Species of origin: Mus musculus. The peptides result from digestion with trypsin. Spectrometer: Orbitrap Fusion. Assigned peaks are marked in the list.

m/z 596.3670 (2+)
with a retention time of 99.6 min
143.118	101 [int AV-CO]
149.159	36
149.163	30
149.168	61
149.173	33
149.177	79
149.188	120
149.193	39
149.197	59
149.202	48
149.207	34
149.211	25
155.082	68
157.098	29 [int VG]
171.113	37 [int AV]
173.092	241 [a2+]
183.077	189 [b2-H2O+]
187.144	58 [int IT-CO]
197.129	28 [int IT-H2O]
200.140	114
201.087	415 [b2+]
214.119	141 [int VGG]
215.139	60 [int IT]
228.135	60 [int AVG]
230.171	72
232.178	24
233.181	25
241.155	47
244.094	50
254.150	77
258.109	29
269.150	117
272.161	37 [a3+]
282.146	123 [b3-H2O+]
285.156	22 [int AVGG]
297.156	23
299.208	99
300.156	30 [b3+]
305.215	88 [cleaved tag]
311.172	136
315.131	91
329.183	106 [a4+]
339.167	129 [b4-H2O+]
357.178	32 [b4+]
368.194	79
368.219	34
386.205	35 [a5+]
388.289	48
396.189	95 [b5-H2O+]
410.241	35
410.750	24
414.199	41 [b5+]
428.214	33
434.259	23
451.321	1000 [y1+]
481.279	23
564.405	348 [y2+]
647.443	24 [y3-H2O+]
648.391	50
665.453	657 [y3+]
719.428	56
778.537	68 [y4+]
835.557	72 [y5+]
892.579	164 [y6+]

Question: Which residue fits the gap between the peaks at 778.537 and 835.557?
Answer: gap=57.020; residue=glycine (G); residue mass=57.021

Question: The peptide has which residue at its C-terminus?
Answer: That is lysine (K).

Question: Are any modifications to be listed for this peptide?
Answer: Yes, a TMTpro tag on K9.

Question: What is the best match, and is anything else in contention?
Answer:
* EAVGGITIK[+304.2071] | confident

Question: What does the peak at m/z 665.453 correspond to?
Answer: Assignment for m/z 665.453: y3+, i.e. the last 3 residues (TIK), charge 1+.